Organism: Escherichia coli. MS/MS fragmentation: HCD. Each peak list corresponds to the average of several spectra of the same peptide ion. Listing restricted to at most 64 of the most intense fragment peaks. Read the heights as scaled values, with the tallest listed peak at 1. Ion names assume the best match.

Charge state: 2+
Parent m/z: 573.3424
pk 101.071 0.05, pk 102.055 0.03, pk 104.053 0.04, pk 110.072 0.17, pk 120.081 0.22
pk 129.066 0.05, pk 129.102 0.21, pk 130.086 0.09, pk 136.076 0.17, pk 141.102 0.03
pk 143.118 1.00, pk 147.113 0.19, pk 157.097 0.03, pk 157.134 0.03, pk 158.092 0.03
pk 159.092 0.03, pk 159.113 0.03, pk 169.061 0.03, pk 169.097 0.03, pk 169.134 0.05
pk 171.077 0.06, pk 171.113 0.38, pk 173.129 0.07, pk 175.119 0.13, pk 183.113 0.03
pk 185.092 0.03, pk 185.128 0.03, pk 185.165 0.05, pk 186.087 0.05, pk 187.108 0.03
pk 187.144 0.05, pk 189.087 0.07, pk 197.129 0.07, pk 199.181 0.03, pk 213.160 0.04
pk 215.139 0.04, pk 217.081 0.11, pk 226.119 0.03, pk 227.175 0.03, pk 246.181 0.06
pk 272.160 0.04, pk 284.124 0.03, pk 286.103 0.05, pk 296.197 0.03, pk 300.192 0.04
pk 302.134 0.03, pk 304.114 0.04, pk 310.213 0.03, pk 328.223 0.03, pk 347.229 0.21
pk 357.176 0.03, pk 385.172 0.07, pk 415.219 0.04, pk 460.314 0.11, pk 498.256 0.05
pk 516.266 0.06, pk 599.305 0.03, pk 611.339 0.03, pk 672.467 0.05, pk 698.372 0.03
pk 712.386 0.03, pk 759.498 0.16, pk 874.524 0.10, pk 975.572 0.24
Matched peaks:
147.11 → y(1)
246.18 → y(2)
347.23 → y(3)
460.31 → y(4)
672.47 → y(6)
759.50 → y(7)
874.52 → y(8)
975.57 → y(9)
171.11 → b(2)
272.16 → b(3)
129.10 → y(1)-H2O
130.09 → y(1)-NH3
328.22 → y(6)-NH3²⁺
143.12 → a(2)
159.11 → int(SV-CO)
169.10 → int(SV-H2O)
185.17 → int(VL-CO)
187.11 → int(SV)
187.14 → int(IT-CO)
189.09 → int(TD-CO)
197.13 → int(IT-H2O)
199.18 → int(LI-CO)
213.16 → int(VL)
215.14 → int(IT)
217.08 → int(TD)
227.18 → int(LI)
284.12 → int(DSV-H2O)
286.10 → int(TDS-H2O)
300.19 → int(SVL)
302.13 → int(DSV)
304.11 → int(TDS)
415.22 → int(DSVL)
Possible sequences: {"AVTDSVLITVK": "99%"}
Calculated mass: 1144.6703 Da
Protein: N-acetylneuraminate epimerase (nanM, P39371)
Protein positions: 350-360
Order not shown by the fragments: A1-V2, V6-L7